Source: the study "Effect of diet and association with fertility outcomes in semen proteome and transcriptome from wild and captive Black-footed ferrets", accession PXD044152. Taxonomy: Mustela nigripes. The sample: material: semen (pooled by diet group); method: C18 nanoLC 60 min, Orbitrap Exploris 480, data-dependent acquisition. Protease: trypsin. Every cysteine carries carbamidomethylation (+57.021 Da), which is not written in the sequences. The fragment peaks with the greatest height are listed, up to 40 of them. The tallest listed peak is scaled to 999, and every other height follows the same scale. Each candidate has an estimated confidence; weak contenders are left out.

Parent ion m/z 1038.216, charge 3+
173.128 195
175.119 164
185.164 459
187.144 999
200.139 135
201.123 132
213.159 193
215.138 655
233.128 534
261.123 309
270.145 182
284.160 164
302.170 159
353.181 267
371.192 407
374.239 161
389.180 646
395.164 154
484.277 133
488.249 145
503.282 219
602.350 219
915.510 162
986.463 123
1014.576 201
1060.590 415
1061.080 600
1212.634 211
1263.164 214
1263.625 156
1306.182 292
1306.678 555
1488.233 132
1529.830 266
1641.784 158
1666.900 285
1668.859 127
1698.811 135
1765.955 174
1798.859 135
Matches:
  TLSSISTSTDPASVVHSTDLVVEAIVENLK	fairly high, 90%
Molecular formula: C134H226N34O50; Calculated monoisotopic mass: 3111.6187 Da; Bond coverage: 12 of 29; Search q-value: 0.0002; Neutral mass: 3111.626 Da
Ions assigned: 374.239 (y_3) | 503.282 (y_4) | 602.350 (y_5) | 915.510 (y_8) | 1014.576 (y_9) | 1529.830 (y_14) | 1666.900 (y_15) | 1765.955 (y_16) | 1060.590 (y_20^2+) | 1306.182 (y_25^2+) | 215.138 (b_2) | 302.170 (b_3) | 284.160 (b_3-H2O) | 371.192 (b_4-H2O) | 484.277 (b_5-H2O) | 187.144 (a_2) | 173.128 (int. LS-CO) | 185.164 (int. LV-CO) | 201.123 (int. LS) | 213.159 (int. LV) | 1306.678 (y_25^2+ iso1)